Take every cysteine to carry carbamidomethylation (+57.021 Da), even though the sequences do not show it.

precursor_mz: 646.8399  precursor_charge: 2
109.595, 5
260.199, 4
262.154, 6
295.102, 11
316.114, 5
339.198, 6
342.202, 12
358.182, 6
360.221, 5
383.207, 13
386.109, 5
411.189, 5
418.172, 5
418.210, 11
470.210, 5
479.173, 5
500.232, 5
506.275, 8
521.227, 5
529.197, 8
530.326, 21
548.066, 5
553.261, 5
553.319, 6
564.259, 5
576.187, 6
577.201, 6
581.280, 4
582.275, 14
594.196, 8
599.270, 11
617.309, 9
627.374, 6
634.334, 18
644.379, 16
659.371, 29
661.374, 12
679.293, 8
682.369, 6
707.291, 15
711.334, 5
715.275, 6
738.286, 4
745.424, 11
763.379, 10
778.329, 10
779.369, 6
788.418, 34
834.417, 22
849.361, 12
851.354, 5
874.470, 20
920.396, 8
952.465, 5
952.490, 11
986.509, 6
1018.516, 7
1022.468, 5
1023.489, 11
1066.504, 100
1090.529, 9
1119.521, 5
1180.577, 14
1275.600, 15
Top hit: IIDYEEGLAAAK - high, 99%
PTMs: none; Formula: C58H93N13O20; Calculated monoisotopic mass: 1291.6660 Da; Mass error: -0.6 ppm; Matched intensity: 31%; Cleavages seen: 6 of 11; Protein: GTP-binding protein rho3 (rho3, O13928); Residues: 142-153; Organism: Schizosaccharomyces pombe; Order not shown by the fragments: G7-L8, A9-K12
Explained peaks:
int(EEG)	316.11
b3	342.20
y4	360.22
int(YEEG)	479.17
int(IDYE)	521.23
y6	530.33
y7	659.37
y8	788.42
y10	1066.50
Probable co-eluting peptide: ASMQETPWTIK [z=2] - b4 418.17, y5 644.38, y6 745.42, y7 874.47

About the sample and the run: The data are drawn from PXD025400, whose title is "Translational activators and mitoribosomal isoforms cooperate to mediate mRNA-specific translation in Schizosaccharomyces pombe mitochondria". Sample source (organism): Schizosaccharomyces pombe 927. Enzyme: trypsin. The experiment used timsTOF Pro as its mass spectrometer.